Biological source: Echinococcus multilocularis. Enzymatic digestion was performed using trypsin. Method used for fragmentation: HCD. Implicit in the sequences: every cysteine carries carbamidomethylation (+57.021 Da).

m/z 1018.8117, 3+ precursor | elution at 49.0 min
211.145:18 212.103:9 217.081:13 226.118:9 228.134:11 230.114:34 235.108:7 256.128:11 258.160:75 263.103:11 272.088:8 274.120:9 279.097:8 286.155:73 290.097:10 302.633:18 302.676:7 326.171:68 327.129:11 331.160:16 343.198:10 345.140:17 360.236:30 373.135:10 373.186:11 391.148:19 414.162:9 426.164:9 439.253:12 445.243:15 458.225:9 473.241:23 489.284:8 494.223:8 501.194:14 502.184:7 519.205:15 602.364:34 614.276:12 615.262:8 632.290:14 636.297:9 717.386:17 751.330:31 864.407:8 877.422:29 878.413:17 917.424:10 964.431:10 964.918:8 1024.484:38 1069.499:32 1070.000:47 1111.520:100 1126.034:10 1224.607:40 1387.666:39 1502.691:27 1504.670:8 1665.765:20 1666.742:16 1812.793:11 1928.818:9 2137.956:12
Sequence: VWSSDTQLPIDFYDYLSFCDLEGKR (near certain)
Mass error: +0.5 ppm; Explained intensity: 79%; Cleavages seen: 17 of 24; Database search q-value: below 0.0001; Protein's organism: Echinococcus multilocularis; Observed mass: 3053.413 Da
Peak annotations:
m/z 211.145: LP internal
m/z 212.103: TQ-18 internal
m/z 217.081: DT internal
m/z 230.114: TQ internal
m/z 235.108: SF internal
m/z 258.160: a2
m/z 263.103: DF internal
m/z 272.088: SSD-18 internal
m/z 274.120: WS internal
m/z 279.097: YD internal
m/z 286.155: b2
m/z 290.097: SSD internal
m/z 326.171: PID internal
m/z 327.129: DTQ-18 internal
m/z 343.198: TQL internal
m/z 345.140: DTQ internal
m/z 360.236: y3
m/z 373.186: b3
m/z 391.148: SSDT internal
m/z 426.164: DFY internal
m/z 439.253: LPID internal
m/z 458.225: DTQL internal
m/z 473.241: PIDF internal
m/z 489.284: y4
m/z 602.364: y5
m/z 717.386: y6
m/z 751.330: PIDFYD internal
m/z 877.422: y7
m/z 917.424: b8
m/z 964.431: y15^2
m/z 1024.484: y8
m/z 1069.499: y17^2
m/z 1070.000: y17^2 isotope
m/z 1111.520: y9
m/z 1126.034: y18^2
m/z 1224.607: y10
m/z 1387.666: y11
m/z 1502.691: y12
m/z 1665.765: y13
m/z 1812.793: y14
m/z 2137.956: y17